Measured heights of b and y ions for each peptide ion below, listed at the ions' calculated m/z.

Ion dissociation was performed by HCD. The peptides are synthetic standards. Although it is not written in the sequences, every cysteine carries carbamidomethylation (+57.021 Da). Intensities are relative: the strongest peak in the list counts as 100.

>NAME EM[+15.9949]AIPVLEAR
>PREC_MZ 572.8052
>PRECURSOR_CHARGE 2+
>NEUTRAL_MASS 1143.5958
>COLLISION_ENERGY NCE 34
m/e,RelativeIntensity [%],Ion
175.119,33.57,y1
246.156,9.08,y2
277.085,10.35,b2
342.706,3.80,y6++
348.122,16.04,b3
375.199,1.85,y3
461.206,1.90,b4
488.283,3.98,y4
587.351,3.23,y5
684.404,100.00,y6
797.488,4.69,y7
868.525,15.89,y8
END

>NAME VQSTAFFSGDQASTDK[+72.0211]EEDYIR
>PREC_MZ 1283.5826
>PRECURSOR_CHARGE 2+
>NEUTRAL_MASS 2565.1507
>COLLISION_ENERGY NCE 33
m/e,RelativeIntensity [%],Ion
175.119,75.59,y1
228.134,85.79,b2
288.203,16.41,y2
315.166,25.78,b3
451.266,100.00,y3
487.251,19.41,b5
566.293,45.02,y4
695.336,37.94,y5
824.378,42.99,y6
1024.495,86.38,y7
1139.521,22.19,y8
1240.569,23.18,y9
1327.601,72.31,y10
1398.638,54.15,y11
1526.697,26.32,y12
1698.745,20.29,y14
1785.777,36.84,y15
1932.846,19.06,y16
END

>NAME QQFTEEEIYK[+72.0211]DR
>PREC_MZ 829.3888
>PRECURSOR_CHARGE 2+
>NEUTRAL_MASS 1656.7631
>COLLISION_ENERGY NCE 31
m/e,RelativeIntensity [%],Ion
175.119,100.00,y1
257.124,43.21,b2
290.146,4.21,y2
404.193,11.24,b3
490.262,23.38,y3
653.325,47.92,y4
765.360,8.91,y11++
766.409,18.46,y5
892.368,2.60,b7
895.452,16.13,y6
1024.495,32.47,y7
1153.537,11.70,y8
1254.585,14.66,y9
1401.653,27.03,y10
1529.712,0.83,y11
END

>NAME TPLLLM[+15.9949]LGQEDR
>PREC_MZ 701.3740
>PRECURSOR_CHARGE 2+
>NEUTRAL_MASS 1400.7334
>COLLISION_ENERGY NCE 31
m/e,RelativeIntensity [%],Ion
175.119,100.00,y1
199.108,51.76,b2
290.146,17.79,y2
312.192,89.01,b3
425.276,28.86,b4
432.698,5.13,y7++
538.360,6.90,b5
545.782,2.64,y9++
547.247,11.21,y4
602.324,4.09,y10++
604.269,41.70,y5
650.850,33.40,y11++
717.353,40.01,y6
798.479,24.28,b7
864.388,28.86,y7
977.472,64.60,y8
1090.556,21.47,y9
1112.602,1.90,b10
1203.640,7.79,y10
1227.629,0.72,b11
1300.693,2.88,y11
END

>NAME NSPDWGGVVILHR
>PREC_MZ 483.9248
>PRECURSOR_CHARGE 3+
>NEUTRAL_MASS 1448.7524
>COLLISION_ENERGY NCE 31
m/e,RelativeIntensity [%],Ion
156.593,1.54,y2++
175.119,45.43,y1
202.082,54.20,b2
213.135,7.82,y3++
269.677,22.02,y4++
299.135,0.57,b3
312.178,58.69,y2
319.211,20.73,y5++
368.745,1.15,y6++
397.256,12.95,y7++
414.162,2.10,b4
425.262,100.00,y3
425.767,22.63,y8++
518.806,17.85,y9++
538.346,97.61,y4
576.320,8.81,y10++
600.241,0.24,b5
624.846,48.27,y11++
637.414,64.40,y5
668.362,1.88,y12++
714.284,1.95,b7
736.483,10.29,y6
793.504,25.17,y7
813.353,2.69,b8
850.526,64.16,y8
912.421,0.59,b9
1036.605,27.91,y9
1151.632,14.66,y10
END

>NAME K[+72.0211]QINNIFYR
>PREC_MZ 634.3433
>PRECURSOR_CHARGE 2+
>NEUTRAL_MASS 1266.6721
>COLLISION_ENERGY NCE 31
m/e,RelativeIntensity [%],Ion
175.119,62.45,y1
329.182,65.19,b2
338.182,30.30,y2
442.266,16.49,b3
485.251,25.15,y3
556.309,2.07,b4
598.335,10.34,y4
670.352,12.37,b5
712.378,17.75,y5
826.421,48.78,y6
939.505,100.00,y7
1067.563,27.83,y8
END

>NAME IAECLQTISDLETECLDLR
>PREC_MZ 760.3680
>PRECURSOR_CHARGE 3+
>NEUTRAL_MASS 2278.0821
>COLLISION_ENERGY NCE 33
m/e,RelativeIntensity [%],Ion
175.119,66.99,y1
185.128,28.88,b2
202.119,9.94,y3++
288.203,100.00,y2
314.171,11.47,b3
403.230,29.52,y3
587.286,16.04,b5
676.345,60.16,y5
805.387,40.58,y6
816.392,34.99,b7
906.435,92.53,y7
1035.478,59.18,y8
1131.535,18.53,b10
1350.621,40.65,y11
END

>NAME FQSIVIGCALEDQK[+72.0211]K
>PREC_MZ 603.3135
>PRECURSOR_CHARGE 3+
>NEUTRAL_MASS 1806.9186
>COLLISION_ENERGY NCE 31
m/e,RelativeIntensity [%],Ion
147.113,55.76,y1
238.147,3.49,y3++
276.134,41.70,b2
347.229,35.18,y2
360.182,4.41,y5++
363.166,6.96,b3
452.243,2.60,y7++
475.287,27.66,y3
575.319,66.21,b5
590.314,79.74,y4
688.403,6.71,b6
719.357,100.00,y5
832.441,64.01,y6
903.478,45.21,y7
END

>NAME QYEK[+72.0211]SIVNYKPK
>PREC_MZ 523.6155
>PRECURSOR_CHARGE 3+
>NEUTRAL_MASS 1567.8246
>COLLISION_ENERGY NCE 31
m/e,RelativeIntensity [%],Ion
147.113,24.04,y1
244.166,100.00,y2
268.166,4.20,y4++
292.129,1.68,b2
325.187,17.15,y5++
354.664,3.51,b5++
372.261,27.12,y3
374.721,1.89,y6++
421.172,14.10,b3
431.263,3.02,y7++
474.779,8.78,y8++
535.324,33.84,y4
574.837,10.22,y9++
599.293,7.39,b9++
621.288,1.84,b4
649.367,72.61,y5
663.340,7.62,b10++
708.320,13.04,b5
711.867,1.15,b11++
748.435,60.84,y6
821.404,1.39,b6
861.519,3.92,y7
948.551,2.06,y8
END

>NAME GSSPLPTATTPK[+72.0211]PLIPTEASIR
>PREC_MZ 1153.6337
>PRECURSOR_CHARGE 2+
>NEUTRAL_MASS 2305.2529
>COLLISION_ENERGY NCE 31
m/e,RelativeIntensity [%],Ion
175.119,21.77,y1
232.093,1.82,b3
288.203,5.14,y2
329.146,7.35,b4
375.235,4.60,y3
442.230,12.61,b5
446.272,5.76,y4
539.282,4.24,b6
575.315,4.91,y5
640.330,3.68,b7
697.406,11.85,y12++
711.367,10.79,b8
747.930,0.88,y13++
767.430,2.98,b15++
773.415,100.00,y7
812.415,13.95,b9
833.972,1.65,y15++
866.480,0.65,b17++
884.496,4.63,y16++
886.499,12.10,y8
913.463,6.01,b10
933.023,16.16,y17++
999.583,4.63,y9
1038.091,7.49,y19++
1066.578,0.43,b21++
1081.607,8.11,y20++
1096.636,34.59,y10
1210.631,7.23,b12
1296.752,0.91,y11
1393.805,65.62,y12
1494.853,19.27,y13
1533.852,3.47,b15
1595.900,12.16,y14
1666.937,7.32,y15
1865.038,12.82,y17
END

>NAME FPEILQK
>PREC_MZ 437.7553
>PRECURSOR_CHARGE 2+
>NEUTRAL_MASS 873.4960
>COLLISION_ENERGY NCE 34
m/e,RelativeIntensity [%],Ion
147.113,42.92,y1
245.128,12.16,b2
275.171,27.95,y2
364.221,100.00,y6++
374.171,12.94,b3
388.255,39.18,y3
487.255,7.06,b4
501.340,42.60,y4
600.339,3.23,b5
630.382,64.60,y5
727.435,48.51,y6
END